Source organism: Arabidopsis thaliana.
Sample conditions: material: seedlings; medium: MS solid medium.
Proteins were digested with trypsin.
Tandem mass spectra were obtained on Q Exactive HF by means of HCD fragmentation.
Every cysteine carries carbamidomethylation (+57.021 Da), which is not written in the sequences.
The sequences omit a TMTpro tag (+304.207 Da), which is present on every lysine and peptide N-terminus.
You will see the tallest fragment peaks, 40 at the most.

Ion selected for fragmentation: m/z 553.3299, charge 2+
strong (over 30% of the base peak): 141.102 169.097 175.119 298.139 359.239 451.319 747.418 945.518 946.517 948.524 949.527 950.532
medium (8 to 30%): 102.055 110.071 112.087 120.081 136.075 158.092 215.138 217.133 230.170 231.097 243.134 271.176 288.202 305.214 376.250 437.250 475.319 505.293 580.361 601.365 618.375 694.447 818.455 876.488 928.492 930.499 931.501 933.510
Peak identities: 102.055 [immonium E], 112.087 [immonium R-NH3], 158.092 [y1-NH3+], 175.119 [y1+], 271.176 [y2-NH3+], 288.202 [y2+], 305.214 [tag ion], 359.239 [y3+], 376.250 [b1+], 505.293 [b2+], 601.365 [y5+], 618.375 [b3+], 747.418 [b4+], 818.455 [b5+]
Interpretation: AELEALR (medium); or AEIEAIR (very low)
The sequence fits with Ile and with Leu.
Measured neutral mass: 1104.645 Da